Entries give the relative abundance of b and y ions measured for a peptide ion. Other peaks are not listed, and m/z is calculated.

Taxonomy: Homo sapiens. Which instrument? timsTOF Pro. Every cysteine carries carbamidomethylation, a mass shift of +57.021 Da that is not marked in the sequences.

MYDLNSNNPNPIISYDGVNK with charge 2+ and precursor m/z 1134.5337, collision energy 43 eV
(261.156,97) [y2]
(523.222,64) [b4]
(532.273,58) [y5]
(695.336,83) [y6]
(782.368,52) [y7]
(838.340,46) [b7]
(895.452,75) [y8]
(952.383,69) [b8]
(1105.589,100) [y10]
(1316.684,30) [y12]

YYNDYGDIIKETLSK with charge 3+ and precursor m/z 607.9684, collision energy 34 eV
(234.145,39) [y2]
(448.277,34) [y4]
(552.319,100) [y10 2+]
(556.204,44) [b4]
(577.319,20) [y5]
(633.851,83) [y11 2+]
(691.364,68) [y12 2+]
(705.414,42) [y6]
(818.498,33) [y7]
(829.917,74) [y14 2+]
(931.582,68) [y8]
(1103.631,55) [y10]
(1266.694,48) [y11]

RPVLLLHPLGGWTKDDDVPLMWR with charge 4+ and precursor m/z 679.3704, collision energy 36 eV
(351.691,45) [y5 2+]
(361.198,29) [y2]
(463.800,61) [b8 2+]
(466.314,66) [b4]
(492.239,32) [y3]
(516.253,42) [y8 2+]
(548.853,100) [b10 2+]
(577.364,47) [b11 2+]
(579.398,36) [b5]
(605.323,43) [y4]
(688.337,76) [y11 2+]
(692.482,48) [b6]
(702.376,72) [y5]
(720.927,84) [b13 2+]
(784.975,53) [b14 2+]
(801.444,35) [y6]
(829.541,47) [b7]
(838.398,75) [y14 2+]
(916.471,40) [y7]
(1146.525,45) [y9]
(1274.620,14) [y10]

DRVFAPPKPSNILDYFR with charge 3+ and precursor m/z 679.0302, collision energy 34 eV
(485.251,43) [y3]
(518.272,70) [b4]
(548.301,77) [b10 2+]
(562.790,100) [y9 2+]
(589.309,81) [b5]
(686.362,52) [b6]
(713.362,32) [y5]
(826.446,41) [y6]
(911.510,40) [b8]
(940.489,27) [y7]
(1027.521,91) [y8]
(1124.573,17) [y9]
(1349.721,64) [y11]

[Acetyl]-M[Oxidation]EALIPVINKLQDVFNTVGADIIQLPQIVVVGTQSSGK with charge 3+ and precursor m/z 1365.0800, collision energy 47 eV
(319.096,48) [b2]
(378.198,86) [y4]
(390.133,45) [b3]
(503.217,59) [b4]
(506.257,36) [y5]
(616.301,52) [b5]
(664.326,81) [y7]
(763.394,64) [y8]
(770.938,7) [y15 2+]
(827.480,68) [y16 2+]
(862.463,39) [y9]
(925.506,15) [b8]
(941.536,48) [y18 2+]
(961.531,35) [y10]
(1055.099,100) [y21 2+]
(1074.615,36) [y11]
(1220.643,61) [b22 2+]
(1236.179,58) [y24 2+]
(1277.185,41) [b23 2+]
(1280.728,48) [b11]
(1299.727,64) [y13]
(1397.757,71) [b25 2+]
(1412.811,43) [y14]
(1653.953,45) [y16]